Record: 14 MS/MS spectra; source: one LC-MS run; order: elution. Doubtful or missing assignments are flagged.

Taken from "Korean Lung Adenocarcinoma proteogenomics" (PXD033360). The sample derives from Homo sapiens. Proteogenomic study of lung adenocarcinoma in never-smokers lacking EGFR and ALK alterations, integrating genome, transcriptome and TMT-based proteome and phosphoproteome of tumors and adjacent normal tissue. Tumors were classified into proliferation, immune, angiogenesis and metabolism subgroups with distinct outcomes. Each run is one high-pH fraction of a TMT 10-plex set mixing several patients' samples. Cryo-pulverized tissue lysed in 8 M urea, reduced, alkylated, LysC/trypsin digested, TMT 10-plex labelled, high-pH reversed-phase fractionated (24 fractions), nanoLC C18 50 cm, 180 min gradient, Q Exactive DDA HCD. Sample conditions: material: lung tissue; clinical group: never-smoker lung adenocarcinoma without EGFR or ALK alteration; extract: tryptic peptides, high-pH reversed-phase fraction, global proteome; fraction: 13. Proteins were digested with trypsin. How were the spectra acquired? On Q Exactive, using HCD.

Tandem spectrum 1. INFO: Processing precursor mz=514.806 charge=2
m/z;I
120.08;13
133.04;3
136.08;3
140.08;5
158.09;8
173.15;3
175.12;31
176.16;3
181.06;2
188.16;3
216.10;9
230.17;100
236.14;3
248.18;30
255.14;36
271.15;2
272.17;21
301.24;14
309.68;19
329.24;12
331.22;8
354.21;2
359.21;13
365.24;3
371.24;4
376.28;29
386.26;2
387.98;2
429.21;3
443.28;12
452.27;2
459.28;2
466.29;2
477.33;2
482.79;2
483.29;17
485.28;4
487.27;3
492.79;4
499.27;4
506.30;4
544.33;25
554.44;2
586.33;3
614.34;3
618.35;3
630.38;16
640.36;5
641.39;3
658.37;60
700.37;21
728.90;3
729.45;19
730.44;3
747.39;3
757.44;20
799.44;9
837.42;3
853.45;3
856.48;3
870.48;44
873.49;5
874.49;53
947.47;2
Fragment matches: 158.09 y1-NH3; 175.12 y1; 230.17 intact tag; 255.14 y2-NH3; 272.17 y2; 301.24 a1; 329.24 b1; 354.21 y3-NH3; 371.24 y3; 429.21 int. NTNV; 443.28 b2; 485.28 y4; 506.30 precursor-NH3²⁺; 544.33 b3; 586.33 y5; 630.38 a4; 640.36 b4-H2O; 658.37 b4; 700.37 y6; 729.45 a5; 757.44 b5
ID: (tmt)-VNTNVPR - 99%
Molecular formula: C41[13C]4H78N13[15N]O13 | Theoretical neutral mass: 1027.5977 Da | Bonds covered: 6 of 6 | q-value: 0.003 | Peptide ends: one end was not made by the enzyme

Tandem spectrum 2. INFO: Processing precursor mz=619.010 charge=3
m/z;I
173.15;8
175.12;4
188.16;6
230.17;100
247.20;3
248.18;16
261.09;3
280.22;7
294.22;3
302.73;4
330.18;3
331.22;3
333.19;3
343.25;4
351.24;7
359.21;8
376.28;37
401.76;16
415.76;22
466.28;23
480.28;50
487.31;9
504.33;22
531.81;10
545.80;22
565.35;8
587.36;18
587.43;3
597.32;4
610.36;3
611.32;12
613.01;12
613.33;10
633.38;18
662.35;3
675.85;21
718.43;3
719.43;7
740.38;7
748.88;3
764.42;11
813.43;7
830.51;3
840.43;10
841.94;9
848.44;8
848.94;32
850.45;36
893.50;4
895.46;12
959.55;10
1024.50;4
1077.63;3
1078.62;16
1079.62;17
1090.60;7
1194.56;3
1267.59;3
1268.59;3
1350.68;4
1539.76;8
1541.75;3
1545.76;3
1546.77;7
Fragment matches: 230.17 intact tag; 294.22 b1²⁺; 351.24 b2²⁺; 376.28 y1; 415.76 b3²⁺; 480.28 b4²⁺; 487.31 y2-NH3; 504.33 y2; 545.80 b5²⁺; 587.43 b1; 611.32 b6²⁺; 613.01 precursor-NH3³⁺; 633.38 y3; 675.85 b7²⁺; 764.42 y4; 830.51 b3; 895.46 y5; 959.55 b4; 1024.50 y6; 1090.60 b5; 1267.59 y8; 1268.59 y8 iso1; 1350.68 b7
ID: (tmt)-K(tmt)NEEMMEQK(tmt) selected as M+1 - 99%
Molecular formula: C70[13C]12H139N16[15N]3O24S2 | Theoretical neutral mass: 1852.9995 Da | Bonds covered: 8 of 8 | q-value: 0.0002

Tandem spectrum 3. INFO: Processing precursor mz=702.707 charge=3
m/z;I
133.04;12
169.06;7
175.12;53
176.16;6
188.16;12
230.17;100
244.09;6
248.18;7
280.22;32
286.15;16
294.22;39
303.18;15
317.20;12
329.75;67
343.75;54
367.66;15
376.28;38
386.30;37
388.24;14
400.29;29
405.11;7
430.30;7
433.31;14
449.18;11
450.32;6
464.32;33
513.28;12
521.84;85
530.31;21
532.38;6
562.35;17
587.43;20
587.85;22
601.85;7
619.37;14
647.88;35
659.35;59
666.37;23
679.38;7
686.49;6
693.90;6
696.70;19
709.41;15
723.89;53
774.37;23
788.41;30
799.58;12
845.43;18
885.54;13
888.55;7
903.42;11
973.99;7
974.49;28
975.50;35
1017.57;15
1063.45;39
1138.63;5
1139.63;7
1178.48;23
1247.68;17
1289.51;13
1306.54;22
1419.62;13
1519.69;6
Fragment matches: 133.04 immonium C(cam); 175.12 y1; 230.17 intact tag; 244.09 int. QD; 286.15 y2-NH3; 294.22 b1²⁺; 303.18 y2; 343.75 b2²⁺; 400.29 b3²⁺; 405.11 int. DC(cam)E; 464.32 b4²⁺; 513.28 y4-NH3; 521.84 b5²⁺; 530.31 y4; 587.43 b1; 601.85 b6²⁺; 659.35 y5; 666.37 b7²⁺; 686.49 b2; 696.70 precursor-NH3³⁺; 723.89 b8²⁺; 774.37 y6; 788.41 b9²⁺; 799.58 b3; 845.43 b10²⁺; 903.42 y7; 1063.45 y8; 1178.48 y9; 1289.51 y10-NH3; 1306.54 y10; 1419.62 y11
ID: (tmt)-K(tmt)VIQDC(cam)EDENIQR selected as M+1 - 99%
Molecular formula: C82[13C]8H151N23[15N]2O30S | Theoretical neutral mass: 2104.0988 Da | Bonds covered: 12 of 12 | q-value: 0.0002

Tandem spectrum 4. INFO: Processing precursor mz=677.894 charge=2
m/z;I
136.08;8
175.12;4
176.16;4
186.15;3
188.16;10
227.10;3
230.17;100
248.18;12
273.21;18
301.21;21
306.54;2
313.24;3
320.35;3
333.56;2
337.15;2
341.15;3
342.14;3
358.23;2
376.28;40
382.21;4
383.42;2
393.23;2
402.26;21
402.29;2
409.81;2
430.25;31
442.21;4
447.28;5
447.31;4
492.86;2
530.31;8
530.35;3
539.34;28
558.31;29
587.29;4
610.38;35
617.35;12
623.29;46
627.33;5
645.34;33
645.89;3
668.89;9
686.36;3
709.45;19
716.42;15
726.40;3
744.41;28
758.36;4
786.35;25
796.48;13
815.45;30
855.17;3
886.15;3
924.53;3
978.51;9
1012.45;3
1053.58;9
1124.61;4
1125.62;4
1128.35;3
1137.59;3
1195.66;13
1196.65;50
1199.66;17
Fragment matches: 136.08 immonium Y; 230.17 intact tag; 273.21 a1; 301.21 b1; 376.28 y1; 402.26 a2; 430.25 b2; 530.31 a3; 539.34 y2; 558.31 b3; 610.38 y3; 617.35 a4; 627.33 b4-H2O; 645.34 b4; 709.45 y4; 716.42 a5; 726.40 b5-H2O; 744.41 b5; 796.48 y5; 815.45 b6; 924.53 y6; 978.51 b7; 1053.58 y7
ID: (tmt)-AEQSVAYK(tmt) selected as M+1 - 99%
Molecular formula: C55[13C]8H102N12[15N]2O18 | Theoretical neutral mass: 1352.7706 Da | Bonds covered: 7 of 7 | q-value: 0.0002

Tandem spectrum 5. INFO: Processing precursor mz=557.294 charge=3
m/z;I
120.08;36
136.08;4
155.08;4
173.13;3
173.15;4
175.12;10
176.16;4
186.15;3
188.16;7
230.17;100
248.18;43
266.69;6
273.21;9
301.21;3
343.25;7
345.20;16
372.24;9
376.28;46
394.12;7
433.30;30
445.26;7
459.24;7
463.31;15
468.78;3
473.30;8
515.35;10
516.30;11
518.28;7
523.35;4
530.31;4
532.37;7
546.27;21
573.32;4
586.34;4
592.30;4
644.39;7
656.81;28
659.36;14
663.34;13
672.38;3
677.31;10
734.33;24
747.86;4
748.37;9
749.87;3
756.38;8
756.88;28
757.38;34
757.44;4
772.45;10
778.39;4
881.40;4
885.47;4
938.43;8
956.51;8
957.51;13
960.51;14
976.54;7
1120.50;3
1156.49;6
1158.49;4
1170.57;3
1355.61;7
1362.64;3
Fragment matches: 120.08 immonium F; 230.17 intact tag; 266.69 y2²⁺; 345.20 b1; 376.28 y1; 459.24 b2; 468.78 y6²⁺; 515.35 y2-NH3; 518.28 a3; 546.27 b3; 644.39 y3-NH3; 663.34 y10²⁺; 677.31 b4; 734.33 b5; 772.45 y5-NH3; 881.40 b6; 938.43 b7; 976.54 y7-NH3; 1120.50 b9-H2O
ID: (tmt)-DNSMGFGAERK(tmt) - 99%
Molecular formula: C65[13C]8H118N18[15N]2O22S | Theoretical neutral mass: 1668.8659 Da | Bonds covered: 9 of 10 | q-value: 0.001 | Peptide ends: one end was not made by the enzyme

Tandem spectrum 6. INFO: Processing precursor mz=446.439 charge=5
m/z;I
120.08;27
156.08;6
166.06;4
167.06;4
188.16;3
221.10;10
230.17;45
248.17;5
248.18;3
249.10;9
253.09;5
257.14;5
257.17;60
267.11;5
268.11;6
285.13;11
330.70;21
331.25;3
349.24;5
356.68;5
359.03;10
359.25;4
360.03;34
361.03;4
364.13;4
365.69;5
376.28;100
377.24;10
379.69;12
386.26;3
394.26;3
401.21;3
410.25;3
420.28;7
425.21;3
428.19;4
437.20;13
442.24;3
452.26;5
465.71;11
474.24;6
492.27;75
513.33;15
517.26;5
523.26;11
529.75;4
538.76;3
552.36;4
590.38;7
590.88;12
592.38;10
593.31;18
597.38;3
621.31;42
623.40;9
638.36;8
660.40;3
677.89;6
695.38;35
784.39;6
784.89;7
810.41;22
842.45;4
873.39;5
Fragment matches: 120.08 immonium F; 230.17 intact tag; 249.10 int. EH-H2O; 253.09 int. HD; 257.14 int. FH-CO; 257.17 y2²⁺; 267.11 int. EH; 285.13 int. FH; 330.70 y3²⁺; 349.24 a1; 359.25 y1-NH3; 376.28 y1; 377.24 b1; 379.69 b4²⁺; 410.25 int. GPVR; 428.19 b5-H2O²⁺; 437.20 b5²⁺; 442.24 int. RGID; 452.26 y10³⁺; 465.71 b6²⁺; 492.27 b2; 513.33 y2; 523.26 b12³⁺; 593.31 a3; 621.31 b3; 638.36 int. PVRGID; 660.40 y3; 677.89 y10²⁺; 784.39 b12²⁺; 784.89 b12²⁺ iso1; 873.39 b5
ID: (tmt)-FDEHDGPVRGIDFHK(tmt) selected as M+1 - 99%
Molecular formula: C95[13C]8H153N25[15N]2O28 | Theoretical neutral mass: 2226.1587 Da | Bonds covered: 9 of 14 | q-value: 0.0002

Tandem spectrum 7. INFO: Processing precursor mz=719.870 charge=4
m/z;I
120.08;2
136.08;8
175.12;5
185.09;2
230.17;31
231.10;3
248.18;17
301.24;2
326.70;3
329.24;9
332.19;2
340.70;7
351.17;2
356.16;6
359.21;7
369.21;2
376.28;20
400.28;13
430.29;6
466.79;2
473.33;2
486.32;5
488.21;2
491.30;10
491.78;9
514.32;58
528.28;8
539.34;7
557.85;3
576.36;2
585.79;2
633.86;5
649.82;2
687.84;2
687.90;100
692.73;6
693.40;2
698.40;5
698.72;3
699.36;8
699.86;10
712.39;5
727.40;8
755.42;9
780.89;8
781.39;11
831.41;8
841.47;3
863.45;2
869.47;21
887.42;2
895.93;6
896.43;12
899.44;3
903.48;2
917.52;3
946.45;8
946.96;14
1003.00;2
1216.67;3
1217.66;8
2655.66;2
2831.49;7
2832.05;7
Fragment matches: 136.08 immonium Y; 185.09 int. PS; 230.17 intact tag; 231.10 int. TE; 301.24 a1; 329.24 b1; 356.16 int. NPSG; 376.28 y1; 400.28 b2; 486.32 a3; 514.32 b3; 528.28 y7²⁺; 539.34 y2; 585.79 y8²⁺; 649.82 y9²⁺; 698.40 b5; 699.36 y10²⁺; 699.86 y10²⁺ iso1; 727.40 y4; 755.42 b6; 780.89 y11²⁺; 781.39 y11²⁺ iso1; 831.41 y12²⁺; 841.47 a7; 869.47 b7; 887.42 y13-NH3²⁺; 895.93 y13²⁺; 896.43 y13²⁺ iso1; 899.44 y6; 946.45 y14²⁺; 946.96 y14²⁺ iso1; 1003.00 y15²⁺
ID: (tmt)-VANPSGNLTETYVQDRGDGMYK(tmt) selected as M+3 - 99%
Molecular formula: C118[13C]8H199N31[15N]2O41S | Theoretical neutral mass: 2872.4431 Da | Bonds covered: 18 of 21 | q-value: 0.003

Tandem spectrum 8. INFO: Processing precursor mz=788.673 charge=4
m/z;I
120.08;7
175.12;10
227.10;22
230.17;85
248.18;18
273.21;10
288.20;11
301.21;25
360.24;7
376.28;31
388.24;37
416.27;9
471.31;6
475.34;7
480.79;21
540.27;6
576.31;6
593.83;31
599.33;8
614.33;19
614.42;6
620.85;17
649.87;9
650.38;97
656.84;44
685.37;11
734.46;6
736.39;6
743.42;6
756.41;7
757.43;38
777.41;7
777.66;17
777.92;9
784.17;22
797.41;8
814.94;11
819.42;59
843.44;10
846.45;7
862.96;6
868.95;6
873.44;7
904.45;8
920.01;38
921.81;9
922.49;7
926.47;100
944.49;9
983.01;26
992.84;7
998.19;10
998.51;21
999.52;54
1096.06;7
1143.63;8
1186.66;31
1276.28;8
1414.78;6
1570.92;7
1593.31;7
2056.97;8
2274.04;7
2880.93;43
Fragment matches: 227.10 int. PE; 230.17 intact tag; 273.21 a1; 301.21 b1; 360.24 a2; 376.28 y1; 388.24 b2; 416.27 y5²⁺; 475.34 y2; 480.79 y6²⁺; 540.27 int. PIDVD; 593.83 y8²⁺; 599.33 b10²⁺; 614.33 b4; 614.42 y3-NH3; 650.38 y9²⁺; 656.84 b11²⁺; 685.37 b5; 756.41 b6; 757.43 y11²⁺; 784.17 precursor-NH3⁴⁺; 814.94 y12²⁺; 819.42 b14²⁺; 843.44 b7; 846.45 y21³⁺; 862.96 y13-NH3²⁺; 868.95 b15²⁺; 920.01 y14²⁺; 921.81 y23³⁺; 926.47 b16²⁺; 944.49 b8; 983.01 b17²⁺; 1096.06 b19²⁺; 1186.66 y8; 1414.78 y10
ID: (tmt)-ASPEAASTPRDPIDVDLPEEAERVK(tmt) selected as M+1 - 99%
Molecular formula: C130[13C]8H226N34[15N]2O47 | Theoretical neutral mass: 3149.6610 Da | Bonds covered: 18 of 24 | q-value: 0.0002

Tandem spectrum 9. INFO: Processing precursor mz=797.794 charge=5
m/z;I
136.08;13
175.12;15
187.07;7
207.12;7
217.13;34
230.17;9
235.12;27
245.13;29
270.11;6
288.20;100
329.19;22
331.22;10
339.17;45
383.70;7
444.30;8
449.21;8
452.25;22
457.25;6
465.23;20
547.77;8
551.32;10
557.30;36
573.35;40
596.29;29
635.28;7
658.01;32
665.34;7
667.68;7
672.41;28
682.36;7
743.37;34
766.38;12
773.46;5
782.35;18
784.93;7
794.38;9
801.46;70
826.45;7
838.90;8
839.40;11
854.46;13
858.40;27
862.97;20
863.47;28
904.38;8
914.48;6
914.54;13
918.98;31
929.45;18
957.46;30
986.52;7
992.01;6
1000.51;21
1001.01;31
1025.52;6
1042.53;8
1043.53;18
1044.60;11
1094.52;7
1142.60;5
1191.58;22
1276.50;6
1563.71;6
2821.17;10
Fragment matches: 136.08 immonium Y; 175.12 y1; 187.07 int. GE; 207.12 int. PH-CO; 217.13 int. PF-CO; 230.17 intact tag; 235.12 int. PH; 245.13 int. PF; 270.11 int. PGD; 288.20 y2; 331.22 b1; 444.30 b2; 449.21 int. PHVD; 547.77 y10²⁺; 557.30 y5; 573.35 b3; 596.29 y11²⁺; 635.28 int. PHVDGE; 672.41 b4; 743.37 y7; 773.46 a5; 782.35 y15²⁺; 801.46 b5; 838.90 y16²⁺; 839.40 y16²⁺ iso1; 858.40 y8; 914.54 b6; 957.46 y9; 1094.52 y10; 1191.58 y11; 1563.71 y15
ID: (tmt)-TLEVEIEP(ox)GVRDGMEYPFIGEGEPHVDGEPGDLR selected as M+1 - 55% or (tmt)-TLEVEIEPGVRDGM(ox)EYPFIGEGEPHVDGEPGDLR selected as M+1 - 30%

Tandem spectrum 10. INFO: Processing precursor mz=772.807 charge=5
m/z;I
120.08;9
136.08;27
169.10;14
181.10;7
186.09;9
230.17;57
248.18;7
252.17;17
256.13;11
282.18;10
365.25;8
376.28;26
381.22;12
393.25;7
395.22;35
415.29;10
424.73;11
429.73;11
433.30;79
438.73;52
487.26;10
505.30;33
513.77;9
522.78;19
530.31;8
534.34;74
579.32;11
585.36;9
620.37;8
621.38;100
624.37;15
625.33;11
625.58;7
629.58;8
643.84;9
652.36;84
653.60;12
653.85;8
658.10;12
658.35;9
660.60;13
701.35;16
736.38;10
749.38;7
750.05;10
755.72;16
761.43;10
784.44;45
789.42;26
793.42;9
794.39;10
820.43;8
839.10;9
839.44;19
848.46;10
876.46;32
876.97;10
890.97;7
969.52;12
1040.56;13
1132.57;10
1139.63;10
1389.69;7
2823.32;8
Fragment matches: 120.08 immonium F; 136.08 immonium Y; 169.10 int. PA; 186.09 int. GQ; 230.17 intact tag; 256.13 int. SPA; 282.18 int. PAL; 376.28 y1; 395.22 b5²⁺; 415.29 y2-H2O; 429.73 b6-H2O²⁺; 433.30 y2; 438.73 b6²⁺; 487.26 b7²⁺; 505.30 b3; 513.77 b8-H2O²⁺; 522.78 b8²⁺; 530.31 int. DGK(tmt); 534.34 y3; 579.32 b9²⁺; 621.38 y4; 624.37 a4; 643.84 b10²⁺; 652.36 b4; 701.35 b11²⁺; 761.43 a5; 784.44 y5; 789.42 b5; 794.39 b13²⁺; 848.46 a6; 876.46 b6; 969.52 y7; 1040.56 y8; 1132.57 b17²⁺; 1139.63 y9
ID: (tmt)-FGAFHSPALEDADFDGK(tmt)PM(ox)VLVAGQYSTGK(tmt) selected as M+1 - 85% or (tmt)-FGAFHSPALEDADFDGK(tmt)P(ox)MVLVAGQYSTGK(tmt) selected as M+1 - 10%
Molecular formula: C167[13C]12H271N38[15N]3O51S | Theoretical neutral mass: 3857.9907 Da | Bonds covered: 19 of 29 | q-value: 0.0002

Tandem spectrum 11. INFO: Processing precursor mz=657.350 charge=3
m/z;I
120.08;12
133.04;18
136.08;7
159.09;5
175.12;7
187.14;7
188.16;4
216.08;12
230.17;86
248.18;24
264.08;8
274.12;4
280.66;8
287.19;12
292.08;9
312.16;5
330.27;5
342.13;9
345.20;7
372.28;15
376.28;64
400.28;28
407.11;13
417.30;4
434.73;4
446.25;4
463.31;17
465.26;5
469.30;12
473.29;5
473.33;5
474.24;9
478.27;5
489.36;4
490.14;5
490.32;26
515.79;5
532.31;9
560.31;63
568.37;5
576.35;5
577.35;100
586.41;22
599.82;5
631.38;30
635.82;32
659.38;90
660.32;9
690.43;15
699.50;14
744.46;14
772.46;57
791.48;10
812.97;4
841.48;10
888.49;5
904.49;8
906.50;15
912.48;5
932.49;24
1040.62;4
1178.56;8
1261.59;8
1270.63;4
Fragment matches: 133.04 immonium C(cam); 230.17 intact tag; 264.08 int. C(cam)M-CO; 274.12 int. IC(cam); 287.19 b1; 292.08 int. C(cam)M; 372.28 a2; 376.28 y1; 400.28 b2; 407.11 int. C(cam)MD; 473.29 y2-NH3; 490.32 y2; 532.31 a3; 560.31 b3; 577.35 y3; 631.38 a4; 659.38 b4; 690.43 y4; 744.46 a5; 772.46 b5; 791.48 y5; 888.49 y6-H2O; 904.49 a6; 906.50 y6; 932.49 b6; 1178.56 b8; 1261.59 b9-H2O
ID: (tmt)-GIC(cam)VIC(cam)MDTISNK(tmt) selected as M+1 - 99%
Molecular formula: C77[13C]8H147N19[15N]2O25S3 | Theoretical neutral mass: 1968.0248 Da | Bonds covered: 12 of 12 | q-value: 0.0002

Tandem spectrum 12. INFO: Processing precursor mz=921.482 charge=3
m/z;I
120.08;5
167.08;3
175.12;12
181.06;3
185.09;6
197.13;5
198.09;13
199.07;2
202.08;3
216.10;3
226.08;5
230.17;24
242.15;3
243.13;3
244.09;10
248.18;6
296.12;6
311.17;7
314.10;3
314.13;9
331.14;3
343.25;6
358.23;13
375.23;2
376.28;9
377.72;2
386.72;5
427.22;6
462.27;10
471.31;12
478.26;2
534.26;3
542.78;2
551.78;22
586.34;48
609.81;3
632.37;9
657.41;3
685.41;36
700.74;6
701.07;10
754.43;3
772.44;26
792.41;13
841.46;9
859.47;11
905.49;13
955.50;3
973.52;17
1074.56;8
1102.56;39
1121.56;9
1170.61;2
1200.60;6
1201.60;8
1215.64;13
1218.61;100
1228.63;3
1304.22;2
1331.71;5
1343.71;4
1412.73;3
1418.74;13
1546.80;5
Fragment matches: 167.08 int. PS-H2O; 175.12 y1; 185.09 int. PS; 198.09 int. QS-H2O; 202.08 int. SN; 216.10 int. QS; 226.08 int. NE-H2O; 230.17 intact tag; 242.15 int. LQ; 243.13 int. EL; 244.09 int. NE; 296.12 int. PSE-H2O; 314.13 int. PSE; 331.14 int. LC(cam)G; 358.23 b1; 375.23 y3; 427.22 int. LPSE; 462.27 y4; 471.31 b2; 586.34 b3; 609.81 y11²⁺; 632.37 y6; 657.41 a4; 685.41 b4; 754.43 b5-H2O; 772.44 b5; 792.41 y7; 841.46 b6-H2O; 859.47 b6; 905.49 y8; 955.50 b7-H2O; 973.52 b7; 1074.56 a8; 1102.56 b8; 1121.56 y10; 1200.60 y11-H2O; 1201.60 y11-NH3; 1215.64 b9; 1218.61 y11; 1331.71 y12; 1343.71 b10; 1412.73 b11-H2O; 1418.74 y13; 1546.80 y14
ID: (tmt)-QLDVSSNELQSLPSELC(cam)GLSSLR selected as M+1 - 99%
Molecular formula: C113[13C]4H198N31[15N]O42S | Theoretical neutral mass: 2760.4167 Da | Bonds covered: 19 of 22 | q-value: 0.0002

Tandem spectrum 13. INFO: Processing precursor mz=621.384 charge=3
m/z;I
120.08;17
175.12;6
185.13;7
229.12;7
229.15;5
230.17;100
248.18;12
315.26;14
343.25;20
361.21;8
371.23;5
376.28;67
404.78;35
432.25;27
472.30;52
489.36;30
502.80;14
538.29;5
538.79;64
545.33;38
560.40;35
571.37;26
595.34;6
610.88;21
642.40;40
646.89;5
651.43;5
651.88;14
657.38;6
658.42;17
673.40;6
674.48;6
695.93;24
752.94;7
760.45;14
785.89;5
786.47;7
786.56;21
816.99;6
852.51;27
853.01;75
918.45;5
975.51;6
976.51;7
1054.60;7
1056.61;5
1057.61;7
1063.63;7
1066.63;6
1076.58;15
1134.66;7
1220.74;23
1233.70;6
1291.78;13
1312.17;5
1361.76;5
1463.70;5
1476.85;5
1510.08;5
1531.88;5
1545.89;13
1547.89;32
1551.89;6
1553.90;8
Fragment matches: 230.17 intact tag; 315.26 a1; 343.25 b1; 376.28 y1; 472.30 b2; 489.36 y2; 560.40 y3; 571.37 b3; 610.88 y9²⁺; 642.40 b4; 695.93 y11²⁺; 760.45 y12²⁺; 786.56 y5; 1076.58 b8; 1220.74 y9; 1291.78 y10
ID: (tmt)-LEVAPISDIIAIK(tmt) and a sodium ion in place of a proton (+21.982 Da), position not fixed by the fragments - 90%

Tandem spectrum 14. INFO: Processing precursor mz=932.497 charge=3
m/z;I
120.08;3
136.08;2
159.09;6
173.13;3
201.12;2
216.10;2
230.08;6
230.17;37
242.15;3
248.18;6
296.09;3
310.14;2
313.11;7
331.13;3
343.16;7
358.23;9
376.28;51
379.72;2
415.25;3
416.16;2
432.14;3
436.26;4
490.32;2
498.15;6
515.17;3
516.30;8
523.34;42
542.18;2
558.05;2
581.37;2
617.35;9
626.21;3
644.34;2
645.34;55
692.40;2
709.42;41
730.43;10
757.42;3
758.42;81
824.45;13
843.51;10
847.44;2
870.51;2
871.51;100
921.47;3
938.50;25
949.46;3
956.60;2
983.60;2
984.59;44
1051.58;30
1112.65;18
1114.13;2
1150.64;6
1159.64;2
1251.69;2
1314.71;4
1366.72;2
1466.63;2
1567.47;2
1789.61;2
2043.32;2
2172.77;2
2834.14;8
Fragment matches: 120.08 immonium F; 159.09 immonium W; 173.13 int. TV-CO; 201.12 int. TV; 216.10 int. QS; 230.08 int. DN; 230.17 intact tag; 242.15 int. IQ; 313.11 int. QSD-H2O; 331.13 int. QSD; 343.16 int. IND; 358.23 b1; 376.28 y1; 415.25 b2; 416.16 int. NDW; 432.14 int. SDND; 516.30 b3; 523.34 y2; 617.35 y8-H2O²⁺; 645.34 b4; 692.40 y3-NH3; 709.42 y3; 730.43 a5; 758.42 b5; 824.45 y4; 843.51 a6; 871.51 b6; 921.47 y5-NH3; 938.50 y5; 956.60 a7; 984.59 b7; 1051.58 y6; 1112.65 b8; 1150.64 y7; 1251.69 y8; 1314.71 b10; 1366.72 y9
ID: (tmt)-QGTELLIQSDNDTVINDWFK(tmt) selected as M+1 - 98%
Molecular formula: C119[13C]8H198N28[15N]2O40 | Theoretical neutral mass: 2793.4591 Da | Bonds covered: 18 of 19 | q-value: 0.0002